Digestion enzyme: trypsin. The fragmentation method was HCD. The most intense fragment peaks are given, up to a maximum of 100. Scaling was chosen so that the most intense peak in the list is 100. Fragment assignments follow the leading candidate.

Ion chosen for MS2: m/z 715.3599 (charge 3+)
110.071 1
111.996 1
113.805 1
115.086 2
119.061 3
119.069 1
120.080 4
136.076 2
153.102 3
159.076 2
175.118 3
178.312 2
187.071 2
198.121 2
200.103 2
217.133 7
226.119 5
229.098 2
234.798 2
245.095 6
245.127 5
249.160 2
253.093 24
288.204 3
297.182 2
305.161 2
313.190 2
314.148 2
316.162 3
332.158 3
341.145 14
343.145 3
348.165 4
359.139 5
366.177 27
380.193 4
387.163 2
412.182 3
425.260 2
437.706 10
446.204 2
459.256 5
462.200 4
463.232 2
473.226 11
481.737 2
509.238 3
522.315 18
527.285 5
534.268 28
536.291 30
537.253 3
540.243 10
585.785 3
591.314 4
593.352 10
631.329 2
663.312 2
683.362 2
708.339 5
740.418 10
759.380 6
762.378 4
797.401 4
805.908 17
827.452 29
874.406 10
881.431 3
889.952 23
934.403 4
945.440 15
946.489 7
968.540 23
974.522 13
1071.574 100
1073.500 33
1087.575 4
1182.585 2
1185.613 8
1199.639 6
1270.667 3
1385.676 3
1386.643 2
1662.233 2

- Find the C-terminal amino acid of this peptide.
  R = arginine.

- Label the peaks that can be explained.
  175.118 [y1+ +R]; 288.204 [y2+ +L]; 425.260 [y3+ +H]; 522.315 [y4+ +P]; 593.352 [y5+ +A]; 297.182 [y5++]; 740.418 [y6+ +F]; 827.452 [y7+ +S]; 974.522 [y8+ +F]; 1071.574 [y9+ +P]; 536.291 [y9++]; 1199.639 [y10+ +Q]; 1270.667 [y11+ +A]; 805.908 [y14++ +PQD]; 889.952 [y16++ +PA]; 946.489 [y17++ +L]; 631.329 [y17+++]; 253.093 [b2+ +DH]; 366.177 [b3+ +L]; 463.232 [b4+ +P]; 534.268 [b5+ +A]; 316.162 [b6++ +P]; 759.380 [b7+ +Q]; 380.193 [b7++]; 874.406 [b8+ +D]; 437.706 [b8++]; 945.440 [b9+ +A]; 473.226 [b9++]; 1073.500 [b10+ +Q]; 537.253 [b10++]; 585.785 [b11++ +P]; 527.285 [y9-H2O++]; 591.314 [y10-H2O++]; 797.401 [y14-NH3++]; 881.431 [y16-NH3++]; 348.165 [b3-H2O+]; 1386.643 [b13-H2O+]; 159.076 [internal DA-CO]; 187.071 [internal DA]; 200.103 [internal AQ]; 217.133 [internal PF-CO]; 226.119 [internal PQ]; 245.127 [internal PF]; 314.148 [internal PFS-H2O]; 332.158 [internal PFS]; 341.145 [internal PQD]; 412.182 [internal APQD]; 509.238 [internal PAPQD]; 540.243 [internal PQDAQ]; 110.071 [imm. H]; 120.080 [imm. F]

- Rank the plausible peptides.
  DHLPAPQDAQPFSFAPHLR (99%)